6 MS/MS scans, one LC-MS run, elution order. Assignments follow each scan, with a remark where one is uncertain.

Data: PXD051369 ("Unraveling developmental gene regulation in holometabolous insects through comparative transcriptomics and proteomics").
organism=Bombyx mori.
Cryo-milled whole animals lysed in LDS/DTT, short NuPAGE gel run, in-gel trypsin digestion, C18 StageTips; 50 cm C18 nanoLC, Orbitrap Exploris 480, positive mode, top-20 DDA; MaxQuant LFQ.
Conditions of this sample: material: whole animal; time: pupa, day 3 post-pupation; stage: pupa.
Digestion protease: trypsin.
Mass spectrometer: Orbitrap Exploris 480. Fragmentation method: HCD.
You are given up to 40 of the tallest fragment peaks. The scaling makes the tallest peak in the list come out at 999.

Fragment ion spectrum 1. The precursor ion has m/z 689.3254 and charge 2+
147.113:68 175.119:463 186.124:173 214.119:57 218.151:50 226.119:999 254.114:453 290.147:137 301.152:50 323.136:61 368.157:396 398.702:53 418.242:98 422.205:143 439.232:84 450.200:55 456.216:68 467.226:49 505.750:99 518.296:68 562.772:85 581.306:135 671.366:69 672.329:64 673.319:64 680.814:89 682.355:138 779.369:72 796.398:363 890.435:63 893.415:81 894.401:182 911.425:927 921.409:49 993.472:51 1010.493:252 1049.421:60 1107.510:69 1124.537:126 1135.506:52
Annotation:
a3: 226.12
y7: 911.43
y1: 175.12
b3: 254.11
b4: 368.16
y6: 796.40
y8: 1010.49
y7-NH3: 894.40
internal VN-CO: 186.12
y5: 682.36
y2: 290.15
y4: 581.31
y9: 1124.54
y8++: 505.75
y3: 418.24
precursor-NH3++: 680.81
y9++: 562.77
a5: 439.23
y7-H2O: 893.42
y6-NH3: 779.37
y9-NH3: 1107.51
y7++: 456.22
internal VN: 214.12
b5-NH3: 450.20
y6++: 398.70
y8-NH3: 993.47
b5: 467.23
Likeliest peptide: D(-18.01)GVNVDNTYKDR
Chance of being right: 0.85
Chemical formula: C57H88N18O22
Mass error: +3.0 ppm
Bond coverage: 9 of 11
Neutral mass: 1376.636 Da

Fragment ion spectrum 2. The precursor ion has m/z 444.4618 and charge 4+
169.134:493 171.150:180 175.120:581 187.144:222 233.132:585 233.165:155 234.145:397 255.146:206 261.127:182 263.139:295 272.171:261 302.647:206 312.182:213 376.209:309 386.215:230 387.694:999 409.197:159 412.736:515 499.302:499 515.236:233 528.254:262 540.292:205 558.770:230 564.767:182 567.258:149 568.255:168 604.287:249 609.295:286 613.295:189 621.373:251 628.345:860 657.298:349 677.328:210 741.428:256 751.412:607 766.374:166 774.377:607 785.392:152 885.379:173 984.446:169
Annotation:
y1: 175.12
y5: 657.30
a2: 263.14
y4: 528.25
y10-H2O++: 604.29
y8++: 515.24
y2: 312.18
y10++: 613.30
y9++: 564.77
y10+++: 409.20
y6: 785.39
Likeliest peptide: (+42.01)-TFGTTPVDEKESEHR
Chance of being right: 0.80
Neutral mass: 1773.818 Da

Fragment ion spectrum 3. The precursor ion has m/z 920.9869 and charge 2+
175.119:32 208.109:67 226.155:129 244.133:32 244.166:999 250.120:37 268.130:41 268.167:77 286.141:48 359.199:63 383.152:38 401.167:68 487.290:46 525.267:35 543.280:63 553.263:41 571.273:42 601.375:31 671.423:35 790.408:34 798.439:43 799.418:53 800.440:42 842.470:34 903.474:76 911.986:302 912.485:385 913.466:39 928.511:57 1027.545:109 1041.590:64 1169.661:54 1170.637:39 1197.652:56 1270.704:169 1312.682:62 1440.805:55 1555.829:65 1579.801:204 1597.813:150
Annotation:
y2: 244.17
precursor-NH3++: 912.49
precursor-H2O++: 911.99
b14-H2O: 1579.80
y11: 1270.70
b14: 1597.81
y2-H2O: 226.16
b3: 401.17
y14: 1555.83
y9: 1041.59
a5: 543.28
y3: 359.20
y8: 928.51
y13: 1440.81
y10: 1169.66
b14++: 799.42
b2: 286.14
y4: 487.29
b5: 571.27
b5-H2O: 553.26
b2-H2O: 268.13
b8: 913.47
b3-H2O: 383.15
y15++: 842.47
b14-H2O++: 790.41
Likeliest peptide: (+42.01)-DKDGITQLQEALKDPK
Chance of being right: 0.80
Neutral mass: 1839.959 Da

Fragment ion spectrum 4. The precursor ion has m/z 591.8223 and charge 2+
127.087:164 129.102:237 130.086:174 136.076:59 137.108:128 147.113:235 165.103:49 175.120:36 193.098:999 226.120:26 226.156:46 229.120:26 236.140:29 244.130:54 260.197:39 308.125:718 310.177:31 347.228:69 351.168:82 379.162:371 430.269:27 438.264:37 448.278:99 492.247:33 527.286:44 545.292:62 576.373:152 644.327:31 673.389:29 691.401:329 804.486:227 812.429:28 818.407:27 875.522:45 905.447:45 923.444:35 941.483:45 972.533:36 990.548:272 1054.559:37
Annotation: -
Likeliest peptide: not identified
Neutral mass: 1181.630 Da

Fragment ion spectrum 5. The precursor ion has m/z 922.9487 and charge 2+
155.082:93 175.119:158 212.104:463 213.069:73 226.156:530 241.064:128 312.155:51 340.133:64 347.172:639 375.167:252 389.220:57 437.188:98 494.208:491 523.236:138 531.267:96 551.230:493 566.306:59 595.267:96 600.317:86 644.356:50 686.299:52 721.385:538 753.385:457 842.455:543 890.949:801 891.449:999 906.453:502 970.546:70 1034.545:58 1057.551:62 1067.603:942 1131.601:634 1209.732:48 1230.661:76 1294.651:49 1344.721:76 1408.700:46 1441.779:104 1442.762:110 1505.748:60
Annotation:
precursor-CH4SO++ isotope: 891.45
y9-CH4SO: 1067.60
precursor-CH4SO++: 890.95
y9: 1131.60
y7-CH4SO: 842.46
y13-CH4SO++: 721.39
y7: 906.45
b6: 551.23
b5: 494.21
internal PGG: 212.10
y13++: 753.39
internal PGGY: 375.17
y1: 175.12
a6: 523.24
b2: 241.06
b4: 437.19
y4-CH4SO: 531.27
y4: 595.27
internal PGGYPK: 600.32
y10-CH4SO: 1230.66
a2: 213.07
y8-CH4SO: 970.55
b3: 340.13
y13: 1505.75
y9++: 566.31
y8: 1034.55
internal YPK: 389.22
y5-CH4SO: 644.36
y12: 1408.70
Likeliest peptide: C(+39.99)PVPGGYPKPTISWM(+15.99)R
Chance of being right: 0.60
Lower-ranked matches: C(+39.99)PVPGGYPKPTISW(+15.99)MR [0.10]
The doubt is over which residue is modified.
Neutral mass: 1843.883 Da

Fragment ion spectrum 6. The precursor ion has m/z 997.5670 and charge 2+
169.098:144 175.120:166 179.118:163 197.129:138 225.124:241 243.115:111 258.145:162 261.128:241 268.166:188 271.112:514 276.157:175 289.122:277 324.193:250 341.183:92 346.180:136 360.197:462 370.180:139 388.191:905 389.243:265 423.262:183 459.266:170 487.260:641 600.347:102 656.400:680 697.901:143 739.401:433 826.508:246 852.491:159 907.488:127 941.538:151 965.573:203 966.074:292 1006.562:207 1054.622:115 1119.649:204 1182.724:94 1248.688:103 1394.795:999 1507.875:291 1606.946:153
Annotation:
y13: 1394.80
b3: 388.19
y6: 656.40
b4: 487.26
b2-H2O: 271.11
a3: 360.20
precursor-CH4SO++ isotope: 966.07
y14: 1507.88
b2: 289.12
y3: 389.24
b3-CH4SO: 324.19
y8: 826.51
a2: 261.13
b2-CH4SO: 225.12
precursor-CH4SO++: 965.57
internal GLP: 268.17
b4-CH4SO: 423.26
y2: 276.16
a4: 459.27
y2-H2O: 258.15
y15: 1606.95
y9: 941.54
internal PA: 169.10
y13++: 697.90
b3-H2O: 370.18
y10: 1054.62
b5: 600.35
y11: 1182.72
internal PDK: 341.18
Likeliest peptide: (+42.01)-M(+15.99)VVVLPDKIDGLPAVLEK
Chance of being right: 0.90
Chemical formula: C91H156N20O27S
Mass error: +1.3 ppm
Bond coverage: 11 of 17
Neutral mass: 1993.119 Da